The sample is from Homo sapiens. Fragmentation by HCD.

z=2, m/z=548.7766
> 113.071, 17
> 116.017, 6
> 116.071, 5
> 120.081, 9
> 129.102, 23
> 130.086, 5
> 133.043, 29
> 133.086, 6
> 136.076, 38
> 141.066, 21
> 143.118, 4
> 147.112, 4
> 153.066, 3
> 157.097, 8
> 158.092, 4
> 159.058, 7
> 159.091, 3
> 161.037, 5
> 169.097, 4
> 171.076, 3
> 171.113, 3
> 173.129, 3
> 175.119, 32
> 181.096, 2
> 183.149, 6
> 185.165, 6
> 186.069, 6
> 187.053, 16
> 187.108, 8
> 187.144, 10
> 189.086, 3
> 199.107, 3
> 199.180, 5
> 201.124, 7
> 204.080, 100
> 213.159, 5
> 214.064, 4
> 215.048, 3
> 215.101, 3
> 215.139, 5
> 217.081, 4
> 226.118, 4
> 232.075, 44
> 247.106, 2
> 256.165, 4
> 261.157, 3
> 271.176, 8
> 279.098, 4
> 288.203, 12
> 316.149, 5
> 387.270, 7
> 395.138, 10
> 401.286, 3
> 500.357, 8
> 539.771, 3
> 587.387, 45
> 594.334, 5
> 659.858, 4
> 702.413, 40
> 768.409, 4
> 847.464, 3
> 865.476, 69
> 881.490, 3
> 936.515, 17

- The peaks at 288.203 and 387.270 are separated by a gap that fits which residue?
  The gap amounts to 99.067; the matching residue is valine (V) at residue mass 99.068.

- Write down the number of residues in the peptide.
  It contains 9 residues.

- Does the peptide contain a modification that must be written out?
  Yes. What should be reported: carbamidomethylation on C1.

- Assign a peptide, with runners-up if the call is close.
  C(cam)AYDSLVIR - almost certain

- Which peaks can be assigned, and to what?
  a1 = 133.04; Imm-Y = 136.08; y1-17 = 158.09; internal SL-28 = 173.13; y1 = 175.12; internal LV-28 = 185.17; internal SL = 201.12; a2 = 204.08; internal LV = 213.16; b2-18 = 214.06; b2 = 232.08; y2-17 = 271.18; internal YD = 279.10; y2 = 288.20; internal DSL = 316.15; y3 = 387.27; b3 = 395.14; y4 = 500.36; p-18^2 = 539.77; y5 = 587.39; y6 = 702.41; y7-18 = 847.46; y7 = 865.48; y8 = 936.52

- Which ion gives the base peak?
  m/z 204.080 = a2; the first 2 residues (CA), charge 1+, minus CO.

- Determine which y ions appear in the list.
  y1, y2, y3, y4, y5, y6, y7 and y8.